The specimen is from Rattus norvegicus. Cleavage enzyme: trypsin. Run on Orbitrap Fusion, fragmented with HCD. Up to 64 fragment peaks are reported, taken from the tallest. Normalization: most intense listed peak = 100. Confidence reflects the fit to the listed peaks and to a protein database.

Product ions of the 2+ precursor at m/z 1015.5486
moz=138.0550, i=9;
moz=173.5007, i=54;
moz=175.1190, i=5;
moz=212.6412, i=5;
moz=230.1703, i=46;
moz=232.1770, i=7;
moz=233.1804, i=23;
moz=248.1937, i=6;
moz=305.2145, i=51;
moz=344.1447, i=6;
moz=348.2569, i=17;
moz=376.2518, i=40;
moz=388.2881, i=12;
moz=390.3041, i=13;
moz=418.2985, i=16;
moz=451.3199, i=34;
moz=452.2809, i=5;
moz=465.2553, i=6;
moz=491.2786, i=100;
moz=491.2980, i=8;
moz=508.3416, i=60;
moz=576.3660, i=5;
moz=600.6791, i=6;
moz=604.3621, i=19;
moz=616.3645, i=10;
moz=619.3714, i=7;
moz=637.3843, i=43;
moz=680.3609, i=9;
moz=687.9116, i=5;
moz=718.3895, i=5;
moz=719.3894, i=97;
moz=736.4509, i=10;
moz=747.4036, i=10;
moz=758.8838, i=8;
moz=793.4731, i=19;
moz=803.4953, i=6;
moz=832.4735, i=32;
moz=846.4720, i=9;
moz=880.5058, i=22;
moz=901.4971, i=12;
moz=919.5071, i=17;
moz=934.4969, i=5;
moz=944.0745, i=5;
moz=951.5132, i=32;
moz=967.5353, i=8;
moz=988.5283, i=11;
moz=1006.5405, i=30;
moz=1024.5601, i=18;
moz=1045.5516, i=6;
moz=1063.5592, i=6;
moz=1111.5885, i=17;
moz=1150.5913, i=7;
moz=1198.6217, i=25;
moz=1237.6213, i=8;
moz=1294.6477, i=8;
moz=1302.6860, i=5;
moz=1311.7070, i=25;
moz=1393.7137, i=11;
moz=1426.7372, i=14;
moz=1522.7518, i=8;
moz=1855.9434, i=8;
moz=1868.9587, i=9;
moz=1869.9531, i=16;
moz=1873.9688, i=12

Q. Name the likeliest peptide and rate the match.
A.
1. (+304.21)-ADIDLSSGSSGVEGK(+304.21), probability 0.99

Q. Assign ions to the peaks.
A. 451.3199 = y1, 508.3416 = y2, 637.3843 = y3, 736.4509 = y4, 793.4731 = y5, 880.5058 = y6, 967.5353 = y7, 1024.5601 = y8, 1111.5885 = y9, 1198.6217 = y10, 1311.7070 = y11, 1426.7372 = y12, 376.2518 = b1, 491.2786 = b2, 604.3621 = b3, 719.3894 = b4, 832.4735 = b5, 919.5071 = b6, 1006.5405 = b7, 1063.5592 = b8, 1150.5913 = b9, 1237.6213 = b10, 1294.6477 = b11, 1393.7137 = b12, 1522.7518 = b13, 619.3714 = y3-18, 901.4971 = b6-18, 988.5283 = b7-18, 1045.5516 = b8-18, 348.2569 = a1, 576.3660 = a3, 344.1447 = internal-DID, 305.2145 = intact tag